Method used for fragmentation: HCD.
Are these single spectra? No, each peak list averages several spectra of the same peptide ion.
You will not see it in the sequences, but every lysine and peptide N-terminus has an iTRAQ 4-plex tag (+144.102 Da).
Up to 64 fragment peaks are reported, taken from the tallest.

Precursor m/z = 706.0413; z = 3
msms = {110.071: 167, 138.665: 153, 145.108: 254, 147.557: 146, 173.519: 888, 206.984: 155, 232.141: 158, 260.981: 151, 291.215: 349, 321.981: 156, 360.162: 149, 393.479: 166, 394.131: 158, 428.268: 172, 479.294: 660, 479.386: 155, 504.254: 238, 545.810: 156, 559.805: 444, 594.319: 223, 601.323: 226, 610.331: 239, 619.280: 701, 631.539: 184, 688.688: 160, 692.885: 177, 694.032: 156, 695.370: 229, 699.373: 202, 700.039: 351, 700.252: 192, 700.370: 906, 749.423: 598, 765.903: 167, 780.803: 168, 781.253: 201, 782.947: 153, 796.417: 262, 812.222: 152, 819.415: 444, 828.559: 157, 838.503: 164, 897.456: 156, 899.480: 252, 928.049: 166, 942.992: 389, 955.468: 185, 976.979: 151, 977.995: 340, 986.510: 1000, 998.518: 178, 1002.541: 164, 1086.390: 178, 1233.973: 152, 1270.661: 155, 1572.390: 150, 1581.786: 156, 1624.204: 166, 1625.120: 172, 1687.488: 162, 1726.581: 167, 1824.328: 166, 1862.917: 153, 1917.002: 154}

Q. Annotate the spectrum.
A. 291.215 is y_1 +K | 479.294 is y_3 +TS | 594.319 is y_4 +D | 695.370 is y_5 +T | 796.417 is y_6 +T | 998.518 is y_8 +TT | 692.885 is y_10++ +NK | 749.423 is y_11++ +I | 899.480 is y_14++ +NAD | 942.992 is y_15++ +S | 232.141 is b_1 +S | 504.254 is b_4 +SNA | 619.280 is b_5 +D | 559.805 is b_8++ +INK | 610.331 is b_9++ +T | 819.415 is b_13++ | 601.323 is b_9-H2O++ | 700.039 is parent-H2O+++ | 700.370 is parent-NH3+++ | 145.108 is whole tag

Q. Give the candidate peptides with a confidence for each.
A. {"SSNADINKTTTTDTSK": "99%"}

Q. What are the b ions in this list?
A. b1, b4, b5, b8, b9 and b13.

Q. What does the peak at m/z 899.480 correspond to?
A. m/z 899.480 is due to y_14++, that is, the last 14 residues (NADINKTTTTDTSK), charge 2+.

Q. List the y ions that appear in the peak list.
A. y1, y3, y4, y5, y6, y8, y10, y11, y14 and y15.